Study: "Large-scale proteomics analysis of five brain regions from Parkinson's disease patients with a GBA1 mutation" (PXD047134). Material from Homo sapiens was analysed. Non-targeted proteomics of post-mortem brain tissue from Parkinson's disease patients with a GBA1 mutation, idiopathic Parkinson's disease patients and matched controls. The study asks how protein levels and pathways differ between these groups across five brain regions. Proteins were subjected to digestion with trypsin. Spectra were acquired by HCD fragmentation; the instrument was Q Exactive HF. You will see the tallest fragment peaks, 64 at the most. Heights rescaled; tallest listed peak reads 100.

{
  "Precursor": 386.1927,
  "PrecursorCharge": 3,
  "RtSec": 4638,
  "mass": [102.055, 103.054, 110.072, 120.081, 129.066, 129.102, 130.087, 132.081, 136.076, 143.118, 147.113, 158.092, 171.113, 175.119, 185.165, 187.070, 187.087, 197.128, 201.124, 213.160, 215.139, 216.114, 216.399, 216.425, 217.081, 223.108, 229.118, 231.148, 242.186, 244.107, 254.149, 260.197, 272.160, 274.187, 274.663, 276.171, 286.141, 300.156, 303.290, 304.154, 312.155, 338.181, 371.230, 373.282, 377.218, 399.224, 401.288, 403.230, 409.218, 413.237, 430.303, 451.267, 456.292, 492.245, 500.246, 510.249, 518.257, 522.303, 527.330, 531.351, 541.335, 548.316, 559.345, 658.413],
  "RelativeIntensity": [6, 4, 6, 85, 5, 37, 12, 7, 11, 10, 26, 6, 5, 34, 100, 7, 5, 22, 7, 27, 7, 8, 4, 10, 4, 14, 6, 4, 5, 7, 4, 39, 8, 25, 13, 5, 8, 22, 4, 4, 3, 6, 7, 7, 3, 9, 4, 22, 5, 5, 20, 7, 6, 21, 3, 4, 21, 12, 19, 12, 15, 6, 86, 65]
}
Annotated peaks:
y1 175.12
y2 274.19
y3 403.23
y4 518.26
b2 276.17
b3 377.22
b4 492.25
y1-NH3 158.09
y4-H2O 500.25
immonium E 102.06
immonium F 120.08
Matches:
#1 KFTDFDEVR 0.99
PTMs: none
Formula: C52H77N13O17
Calculated monoisotopic mass: 1155.5560 Da
Precursor mass error: +0.2 ppm
Share of listed intensity explained: 23%
Backbone bonds with an ion: 7 of 8
Residues whose order the peaks leave open: K1-F2